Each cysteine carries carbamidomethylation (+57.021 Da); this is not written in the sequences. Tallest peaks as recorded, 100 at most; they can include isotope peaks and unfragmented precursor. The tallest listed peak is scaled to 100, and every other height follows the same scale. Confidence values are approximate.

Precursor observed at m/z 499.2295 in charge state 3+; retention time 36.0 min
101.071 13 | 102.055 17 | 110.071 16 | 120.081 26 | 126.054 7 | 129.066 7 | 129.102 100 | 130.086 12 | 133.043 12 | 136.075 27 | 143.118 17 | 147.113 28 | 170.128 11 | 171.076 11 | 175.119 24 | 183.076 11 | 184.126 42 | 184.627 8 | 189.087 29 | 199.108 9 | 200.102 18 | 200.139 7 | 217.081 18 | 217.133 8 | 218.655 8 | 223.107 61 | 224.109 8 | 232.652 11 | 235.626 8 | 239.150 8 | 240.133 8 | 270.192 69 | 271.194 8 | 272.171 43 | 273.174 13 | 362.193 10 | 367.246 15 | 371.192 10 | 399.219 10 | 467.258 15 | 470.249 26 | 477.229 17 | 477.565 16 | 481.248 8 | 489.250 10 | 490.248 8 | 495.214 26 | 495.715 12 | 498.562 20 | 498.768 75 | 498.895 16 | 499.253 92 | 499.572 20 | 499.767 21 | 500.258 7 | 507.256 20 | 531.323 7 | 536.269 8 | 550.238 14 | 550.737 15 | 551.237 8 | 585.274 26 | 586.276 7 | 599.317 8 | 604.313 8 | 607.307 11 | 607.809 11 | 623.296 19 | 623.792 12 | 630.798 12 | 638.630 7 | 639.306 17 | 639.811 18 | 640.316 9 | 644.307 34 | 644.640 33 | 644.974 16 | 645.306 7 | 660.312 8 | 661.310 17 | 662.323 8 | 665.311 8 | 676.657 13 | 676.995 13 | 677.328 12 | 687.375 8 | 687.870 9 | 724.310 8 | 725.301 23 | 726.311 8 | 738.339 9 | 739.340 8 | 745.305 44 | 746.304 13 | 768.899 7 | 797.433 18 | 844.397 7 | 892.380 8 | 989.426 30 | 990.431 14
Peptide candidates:
1) SYKQPFCDGTHR [high]
Chemical formula: C64H94N20O20S
Theoretical neutral mass: 1494.6674 Da
Share of listed intensity explained: 28%
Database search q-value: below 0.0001
Observed mass: 1494.667 Da
Residues the ladder does not order: S1-Y2, K3-Q4, G9-H11
Interpreted peaks:
- Imm-Q, 101.071
- Imm-H, 110.071
- Imm-F, 120.081
- Imm-C(cam), 133.043
- Imm-Y, 136.075
- y1, 175.119
- a2, 223.107
- a2 M+1, 224.109
- y4 2+, 235.626
- y4, 470.249
- b4-H2O, 489.250
- y8 2+, 495.214
- y8 2+ M+1, 495.715
- b4, 507.256
- y9-H2O 2+, 550.238
- y9-NH3 2+, 550.737
- y9-NH3 2+ M+1, 551.237
- y5, 585.274
- y5 M+1, 586.276
- b5, 604.313
- y10 2+, 623.296
- y10 2+ M+1, 623.792
- y6, 745.305
- y6 M+1, 746.304
- y7, 892.380
- y8, 989.426
- y8 M+1, 990.431

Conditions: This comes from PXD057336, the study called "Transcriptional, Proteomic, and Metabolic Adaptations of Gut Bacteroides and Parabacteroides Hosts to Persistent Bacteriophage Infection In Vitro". Digestion of the proteins employed trypsin. The instrument in this experiment was Orbitrap Exploris 480; ions were fragmented by HCD.